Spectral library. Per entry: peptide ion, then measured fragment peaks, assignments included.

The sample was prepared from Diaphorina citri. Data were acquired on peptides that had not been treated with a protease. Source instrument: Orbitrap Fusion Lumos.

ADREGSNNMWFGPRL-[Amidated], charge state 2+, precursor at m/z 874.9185
102.055/62 = imm(E)
110.071/111
115.086/80
120.080/100 = imm(F)
122.081/62
126.055/114
129.102/486
136.075/107
138.055/91
144.066/60
155.082/54 = int. GP
159.092/129 = imm(W)
169.134/55
183.149/65
186.075/67
187.070/70 = b_2
204.086/83
212.103/53
212.139/64
237.135/116
240.135/61
244.212/96
294.154/208
326.142/85 = b_3-NH3
343.169/114 = b_3
367.242/107 = y_3-NH3
384.271/87 = y_3
407.239/91
424.265/65 = y_4-NH3
441.225/71
441.295/286 = y_4
472.213/74 = b_4
588.359/181 = y_5
665.493/99
744.950/54
773.370/196 = y_13-NH3(2+)
774.441/162 = y_6
781.884/1000 = y_13(2+)
809.863/123 = b_14(2+)
833.006/68
835.397/73
844.357/86 = b_8
845.394/59
852.923/54
853.912/57
857.512/327
857.910/55
865.506/59
865.929/163 = parent-H2O(2+)
866.393/294 = parent-NH3(2+)
905.481/86 = y_7
947.392/63 = a_9
975.389/129 = b_9
1019.529/84 = y_8
1133.534/121
1161.475/116 = b_10
1220.603/61 = y_10
1277.619/182 = y_11
1278.604/94
1280.545/93 = a_11
1308.537/110 = b_11
1365.558/81 = b_12
1406.664/125 = y_12
1407.648/79
ID confidence: 99%

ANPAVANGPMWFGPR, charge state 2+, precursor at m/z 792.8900
110.071/18
115.086/21
126.055/25
129.102/69
136.075/20
141.066/31
141.102/122 = int. PA-CO
143.118/18 = int. AV-CO
169.062/43 = b_2-NH3
169.097/433 = int. PA
171.113/28 = int. AV
175.119/17 = y_1
186.088/186 = b_2
186.123/18
204.086/20
212.103/84 = int. NP
221.092/34
240.134/37
240.170/45
255.145/46 = a_3
266.112/64 = b_3-NH3
268.165/315 = int. PAV
272.171/36 = y_2
283.139/188 = b_3
294.108/21
309.155/44
311.207/40
312.164/21 = y_3-NH3
326.180/86 = a_4
329.192/143 = y_3
337.149/151 = b_4-NH3
339.202/132 = int. PAVA
354.176/314 = b_4
365.182/18
382.205/27 = int. NPAV
393.177/19
408.226/55
425.257/28
436.218/140 = b_5-NH3
453.245/153 = b_5
465.249/18
476.261/121 = y_4
493.242/30
507.255/47 = b_6-NH3
510.270/26 = int. PAVANG
524.283/47 = b_6
662.342/78 = y_5
691.342/23
691.839/53 = y_13-NH3(2+)
695.349/18 = b_8
700.350/169 = y_13(2+)
890.433/315 = y_7
930.423/19 = y_8-NH3
947.454/487 = y_8
1044.474/57 = y_9-NH3
1061.497/567 = y_9
1115.509/115 = y_10-NH3
1132.534/1000 = y_10
1143.500/29
1214.575/52 = y_11-NH3
1231.603/401 = y_11
1285.621/25 = y_12-NH3
1302.641/102 = y_12
1399.693/89 = y_13
ID confidence: 98%

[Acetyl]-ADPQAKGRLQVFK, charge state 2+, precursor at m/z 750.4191
114.055/32 = b_1
115.086/57
120.081/40 = imm(F)
126.055/60
129.102/271 = y_1-H2O
130.086/49 = y_1-NH3
141.102/45
147.113/113 = y_1
169.097/60
169.133/30
186.075/40
198.126/37 = int. PQ-CO
204.086/41
226.118/286 = int. PQ
229.081/30 = b_2
276.170/30 = y_2-H2O
294.181/188 = y_2
297.155/85 = int. PQA
308.090/36
339.202/36
341.145/31 = int. DPQ
343.161/37
393.250/57 = y_3
440.262/88
454.190/47 = b_4
475.799/56
489.796/102
523.827/31 = y_9(2+)
549.333/49
554.296/63 = b_10(2+)
554.803/66
563.330/109
572.335/65
579.348/43 = y_10-NH3(2+)
587.857/35 = y_10(2+)
589.835/53
603.834/49 = b_11(2+)
604.335/53 = b_11(2+) iso1
618.865/53
627.379/35
627.872/107 = y_11-NH3(2+)
636.383/1000 = y_11(2+)
663.368/41
677.368/31 = b_12(2+)
686.373/55
693.898/40 = y_12(2+)
698.381/32
732.412/33
733.398/30
741.416/40 = parent-H2O(2+)
741.911/74 = parent-NH3(2+)
847.515/188 = y_7
879.518/45
950.594/40
975.610/134 = y_8
978.585/58
1029.622/31 = y_9-NH3
1046.646/188 = y_9
1107.586/36 = b_10
1125.650/37
1174.708/41 = y_10
1178.667/35 = a_11
1206.660/44 = b_11
1271.764/35 = y_11
ID confidence: 99%

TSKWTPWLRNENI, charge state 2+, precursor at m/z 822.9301
110.071/35
126.055/49
129.102/1000
130.065/33
136.076/41
138.055/34
144.065/29
159.091/68 = imm(W)
161.092/37 = a_2
185.128/52
186.076/57
189.087/43 = b_2
198.123/41 = int. SK-H2O
204.086/61
216.134/165 = int. SK
237.135/28
244.212/31
253.129/26
255.144/61
270.159/29
284.139/31 = int. PW
288.134/32 = int. WT
299.171/61 = b_3-H2O
315.181/25 = int. KW
317.181/137 = b_3
338.153/41
356.192/90
400.170/84
409.292/25
416.228/40 = int. KWT
418.229/51
427.302/130
457.242/26
475.263/73 = a_4
485.250/101 = b_4-H2O
503.260/244 = b_4
576.312/36 = a_5
586.298/68 = b_5-H2O
604.308/137 = b_5
645.331/95 = y_5
728.887/36 = y_11(2+)
729.389/47 = y_11(2+) iso1
757.879/35
758.401/65
760.289/39
765.496/27
796.408/33 = int. PWLRNE
806.242/47
807.223/30
814.416/47 = parent-NH3(2+)
910.455/30
911.440/51
928.466/78
944.495/46 = y_7
1012.491/26
1024.518/54 = y_8-NH3
1029.515/25
1041.547/780 = y_8
1098.567/66
1125.570/26 = y_9-NH3
1142.595/340 = y_9
1198.574/28
1280.726/69
1328.674/250 = y_10
ID confidence: 99%